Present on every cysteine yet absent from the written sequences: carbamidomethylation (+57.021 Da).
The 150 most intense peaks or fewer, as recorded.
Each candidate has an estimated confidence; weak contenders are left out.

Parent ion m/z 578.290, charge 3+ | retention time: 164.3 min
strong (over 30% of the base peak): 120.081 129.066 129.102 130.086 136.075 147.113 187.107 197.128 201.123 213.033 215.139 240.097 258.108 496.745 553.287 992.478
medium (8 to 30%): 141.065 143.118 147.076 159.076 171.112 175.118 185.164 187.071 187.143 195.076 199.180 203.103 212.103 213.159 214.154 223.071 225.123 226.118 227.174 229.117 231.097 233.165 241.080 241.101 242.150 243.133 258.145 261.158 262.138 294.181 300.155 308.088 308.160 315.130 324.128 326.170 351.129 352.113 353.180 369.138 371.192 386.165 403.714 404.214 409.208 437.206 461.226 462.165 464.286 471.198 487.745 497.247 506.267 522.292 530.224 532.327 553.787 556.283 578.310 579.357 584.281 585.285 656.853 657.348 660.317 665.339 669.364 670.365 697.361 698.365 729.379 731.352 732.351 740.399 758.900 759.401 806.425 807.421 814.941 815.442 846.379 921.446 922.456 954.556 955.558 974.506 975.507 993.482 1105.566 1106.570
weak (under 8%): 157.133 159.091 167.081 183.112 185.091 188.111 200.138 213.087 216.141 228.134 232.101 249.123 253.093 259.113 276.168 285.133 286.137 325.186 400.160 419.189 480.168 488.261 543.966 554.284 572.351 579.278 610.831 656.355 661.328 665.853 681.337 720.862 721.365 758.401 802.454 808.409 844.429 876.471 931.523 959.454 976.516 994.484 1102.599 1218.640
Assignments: y1 +K at 147.113; y2 +D at 262.138; y3 +F at 409.208; y4 +L at 522.292; y5 +F at 669.364; y6 +H at 806.425; y6++ at 403.714; y7 +D at 921.446; y7++ at 461.226; y8 +A at 992.478; y8++ at 496.745; y9 +I at 1105.566; y9++ at 553.287; y10 +L at 1218.640; b2 +EQ at 258.108; y1-H2O at 129.102; y1-NH3 at 130.086; y11-NH3++ at 665.339; y12-H2O++ at 729.379; b2-H2O at 240.097; b2-NH3 at 241.080; b3-H2O at 369.138; internal IAD at 300.155; internal ADH at 324.128; internal EQL-H2O at 353.180; internal EQL at 371.192; internal QEQ at 386.165; internal DHF at 400.160; internal ADHF at 471.198; Imm-F at 120.081; b2-H2O M+1 at 241.101; b2 M+1 at 259.113; y6++ M+1 at 404.214; y8++ M+1 at 497.247; y9++ M+1 at 553.787; y9++ M+2 at 554.284; y5 M+1 at 670.365; y6 M+1 at 807.421; y7 M+1 at 922.456; y8 M+1 at 993.482; y8 M+2 at 994.484; y9 M+1 at 1106.570
Plausible peptides: {"EQEQLIADHFLFDK": "almost certain"}
PTMs: none; Elemental formula: C79H117N19O25; Explained intensity: 42%; Cleavages seen: 11 of 13; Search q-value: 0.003; Observed mass: 1731.848 Da

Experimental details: Sampled organism(s): Danio rerio. The sample was digested using trypsin. The instrument was Q Exactive.